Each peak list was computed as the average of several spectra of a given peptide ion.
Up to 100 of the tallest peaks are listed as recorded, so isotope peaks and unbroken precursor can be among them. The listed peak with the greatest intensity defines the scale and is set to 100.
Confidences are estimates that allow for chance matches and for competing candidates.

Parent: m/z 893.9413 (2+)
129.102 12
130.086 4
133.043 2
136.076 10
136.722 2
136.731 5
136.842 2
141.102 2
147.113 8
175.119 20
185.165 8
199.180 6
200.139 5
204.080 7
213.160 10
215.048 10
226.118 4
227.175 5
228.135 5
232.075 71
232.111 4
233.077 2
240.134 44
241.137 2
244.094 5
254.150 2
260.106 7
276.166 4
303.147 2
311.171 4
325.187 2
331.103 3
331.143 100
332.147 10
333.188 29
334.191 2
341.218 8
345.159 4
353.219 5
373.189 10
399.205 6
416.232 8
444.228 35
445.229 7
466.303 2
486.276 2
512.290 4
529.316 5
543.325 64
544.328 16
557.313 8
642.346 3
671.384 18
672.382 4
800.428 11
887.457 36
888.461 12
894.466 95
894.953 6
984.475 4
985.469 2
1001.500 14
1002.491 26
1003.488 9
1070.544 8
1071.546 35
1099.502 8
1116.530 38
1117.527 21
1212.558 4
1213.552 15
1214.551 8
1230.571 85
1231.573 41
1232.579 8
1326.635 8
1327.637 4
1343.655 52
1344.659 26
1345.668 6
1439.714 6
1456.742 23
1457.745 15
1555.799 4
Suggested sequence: AC[Carbamidomethyl]VLLNNN[Deamidated]SEQPIGTR
Match confidence: toss-up
Other contenders: AC[Carbamidomethyl]VLLNN[Deamidated]NSEQPIGTR - toss-up
The peaks do not settle the modification site.
Fragment matches, assuming the first:
331.143: b3
1230.571: y11
232.075: b2
543.325: y5
1343.655: y12
1231.573: y11 isotope
887.457: y8
444.228: b4
333.188: y3
1344.659: y12 isotope
1002.491: y9
1456.742: y13
175.119: y1
671.384: y6
544.328: y5 isotope
1457.745: y13 isotope
1213.552: y11-NH3
888.461: y8 isotope
800.428: y7
332.147: b3 isotope
213.160: int(VL)
373.189: int(C[Carbamidomethyl]VL)
1003.488: y9 isotope
557.313: b5
1232.579: y11 2nd isotope
1214.551: y11-NH3 isotope
416.232: a4
341.218: int(LLN)
1326.635: y12-NH3
185.165: int(VL-CO)
260.106: int(C[Carbamidomethyl]V)
445.229: b4 isotope
204.080: a2
1439.714: y13-NH3
199.180: int(LL-CO)
1345.668: y12 2nd isotope
529.316: a5
227.175: int(LL)
228.135: int(LN)
200.139: int(LN-CO)
232.111: int(C[Carbamidomethyl]V-CO)
1327.637: y12-NH3 isotope
672.382: y6 isotope
276.166: y2
1212.558: y11-H2O
1555.799: y14
226.118: int(QP)
984.475: y9-H2O
133.043: imm. C(cam)
486.276: int(C[Carbamidomethyl]VLL)
303.147: a3
233.077: b2 isotope
334.191: y3 isotope
985.469: y9-H2O isotope

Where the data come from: Species sampled: Escherichia coli. Precursor fragmentation: HCD.